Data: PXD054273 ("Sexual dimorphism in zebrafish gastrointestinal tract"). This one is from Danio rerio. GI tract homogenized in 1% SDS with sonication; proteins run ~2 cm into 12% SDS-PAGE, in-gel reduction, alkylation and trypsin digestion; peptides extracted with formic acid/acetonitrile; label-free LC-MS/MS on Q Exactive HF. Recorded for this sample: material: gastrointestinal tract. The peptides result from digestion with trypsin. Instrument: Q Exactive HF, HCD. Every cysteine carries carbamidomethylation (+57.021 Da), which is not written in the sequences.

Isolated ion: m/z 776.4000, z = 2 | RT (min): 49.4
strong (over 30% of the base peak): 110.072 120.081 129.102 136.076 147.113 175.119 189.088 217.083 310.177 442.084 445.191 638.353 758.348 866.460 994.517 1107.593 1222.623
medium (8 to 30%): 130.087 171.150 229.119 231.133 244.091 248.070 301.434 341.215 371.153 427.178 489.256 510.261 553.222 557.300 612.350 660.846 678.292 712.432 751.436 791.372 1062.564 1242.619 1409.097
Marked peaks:
217.08 → b2
129.10 → y1-H2O
147.11 → y1
445.19 → b4
1222.62 → y10
136.08 → Y immonium
189.09 → a2
310.18 → y2
994.52 → y8
866.46 → y7
1107.59 → y9
638.35 → y5
130.09 → y1-NH3
244.09 → internal QD
751.44 → y6
510.26 → y4
229.12 → internal LD
1242.62 → b11
557.30 → b10^2
427.18 → b4-H2O
489.26 → y8-NH3^2
Sequence: SELDLQDIKAEYK (high)
Modified residues: none
Molecular formula: C68H110N16O25
Bond coverage: 11 of 12
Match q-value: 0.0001
Source protein: Annexin (anxa3b, A8E5E5)
Protein's organism: Danio rerio
Residues whose order the peaks leave open: S1-E2